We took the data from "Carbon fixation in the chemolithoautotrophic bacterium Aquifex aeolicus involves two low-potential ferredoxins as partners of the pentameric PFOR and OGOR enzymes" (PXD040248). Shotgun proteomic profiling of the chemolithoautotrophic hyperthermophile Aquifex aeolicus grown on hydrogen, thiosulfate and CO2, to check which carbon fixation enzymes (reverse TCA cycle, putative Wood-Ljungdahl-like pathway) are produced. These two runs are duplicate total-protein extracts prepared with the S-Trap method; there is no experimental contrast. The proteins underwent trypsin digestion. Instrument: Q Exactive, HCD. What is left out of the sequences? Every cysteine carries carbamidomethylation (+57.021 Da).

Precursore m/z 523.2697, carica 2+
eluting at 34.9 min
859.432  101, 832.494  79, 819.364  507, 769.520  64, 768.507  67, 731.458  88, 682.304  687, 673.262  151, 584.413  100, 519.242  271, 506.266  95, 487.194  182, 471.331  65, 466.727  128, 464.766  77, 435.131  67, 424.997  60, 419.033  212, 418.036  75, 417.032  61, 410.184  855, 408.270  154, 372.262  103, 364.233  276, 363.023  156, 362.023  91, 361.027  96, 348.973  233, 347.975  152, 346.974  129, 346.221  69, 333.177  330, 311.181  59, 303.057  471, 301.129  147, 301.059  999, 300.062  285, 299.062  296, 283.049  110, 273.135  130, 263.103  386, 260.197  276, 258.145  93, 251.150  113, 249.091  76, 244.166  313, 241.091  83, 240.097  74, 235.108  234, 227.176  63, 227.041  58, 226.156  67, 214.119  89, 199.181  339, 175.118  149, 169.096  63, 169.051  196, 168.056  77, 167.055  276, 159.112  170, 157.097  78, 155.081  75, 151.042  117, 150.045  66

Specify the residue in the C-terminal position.
K, that is, lysine.

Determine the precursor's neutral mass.
Taking the proton mass 1.00728 off the m/z and then multiplying by 2 gives 1044.525 Da.

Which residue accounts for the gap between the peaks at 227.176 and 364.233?
Observed difference: 137.057. Matching residue: histidine (H). Residue mass: 137.059.

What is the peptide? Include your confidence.
1) LLHYADGEK (prob. 0.99)

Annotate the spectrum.
199.181 [a2], 227.176 [b2], 258.145 [y2-H2O], 333.177 [y3], 346.221 [b3-H2O], 364.233 [b3], 410.184 [y7++], 466.727 [y8++], 487.194 [int HYAD], 519.242 [y5], 682.304 [y6], 819.364 [y7]

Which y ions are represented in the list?
y3, y5, y6, y7 and y8.

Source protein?
Large ribosomal subunit protein uL2 (rplB, O66434), residues 109 to 117.

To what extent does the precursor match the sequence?
The theoretical value, m/z 523.2693, yields a relative error of +0.8 ppm.